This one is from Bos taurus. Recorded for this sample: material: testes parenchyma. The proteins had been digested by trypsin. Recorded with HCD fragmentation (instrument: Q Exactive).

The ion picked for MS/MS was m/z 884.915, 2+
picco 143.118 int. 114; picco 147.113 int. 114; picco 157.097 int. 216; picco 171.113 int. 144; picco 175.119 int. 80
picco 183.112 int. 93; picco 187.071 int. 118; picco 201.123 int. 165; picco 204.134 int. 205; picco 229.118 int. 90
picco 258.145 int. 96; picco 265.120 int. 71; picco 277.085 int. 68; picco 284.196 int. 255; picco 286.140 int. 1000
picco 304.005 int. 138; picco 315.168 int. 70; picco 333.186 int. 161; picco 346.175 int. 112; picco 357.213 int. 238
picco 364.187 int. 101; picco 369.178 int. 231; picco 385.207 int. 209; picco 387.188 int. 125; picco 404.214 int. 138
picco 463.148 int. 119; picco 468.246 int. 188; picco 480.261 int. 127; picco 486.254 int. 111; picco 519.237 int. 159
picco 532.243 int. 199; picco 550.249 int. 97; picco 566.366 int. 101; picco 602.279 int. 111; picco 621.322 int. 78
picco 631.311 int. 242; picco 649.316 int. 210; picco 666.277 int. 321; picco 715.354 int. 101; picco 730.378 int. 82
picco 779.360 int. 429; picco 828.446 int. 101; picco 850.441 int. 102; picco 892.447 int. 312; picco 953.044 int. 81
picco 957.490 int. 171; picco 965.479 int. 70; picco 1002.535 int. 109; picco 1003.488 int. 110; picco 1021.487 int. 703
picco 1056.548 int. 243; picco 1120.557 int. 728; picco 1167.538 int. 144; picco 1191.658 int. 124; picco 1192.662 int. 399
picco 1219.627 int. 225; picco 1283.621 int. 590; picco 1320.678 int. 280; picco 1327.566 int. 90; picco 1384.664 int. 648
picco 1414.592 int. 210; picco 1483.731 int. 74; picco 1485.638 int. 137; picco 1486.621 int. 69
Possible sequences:
#1 GLLASC(cam)SDDGELAFWK | good
Modifications: carbamidomethylation on C6
Molecular formula: C78H117N19O26S
Explained intensity: 15%
Bonds covered: 10 of 15
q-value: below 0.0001
Protein: Probable cytosolic iron-sulfur protein assembly protein CIAO1 (CIAO1, Q32PJ6)
Measured neutral mass: 1767.815 Da
Residues the ladder does not order: G1-L2, S7-D8, G10-A13
Peak annotations: b3 (284.196) | y12 (1414.592) | y9-NH3++ (532.243) | y2 (333.186) | b2 (171.113) | y10 (1167.538) | y13 (1485.638) | y3 (480.261) | y1 (147.113) | a2 (143.118) | y7 (850.441) | y11 (1327.566) | y8 (965.479)
Apparently also in the isolation window: VGEVTYVELLM(ox)DAEGK [z=2] - b2 (157.097) | y2 (204.134) | b3 (286.140) | b4 (385.207) | y4 (404.214) | b5 (486.254) | y5 (519.237) | b6 (649.316) | y6 (666.277) | y7 (779.360) | y8 (892.447) | y9 (1021.487) | y10 (1120.557) | y11 (1283.621) | y12 (1384.664) | y13 (1483.731)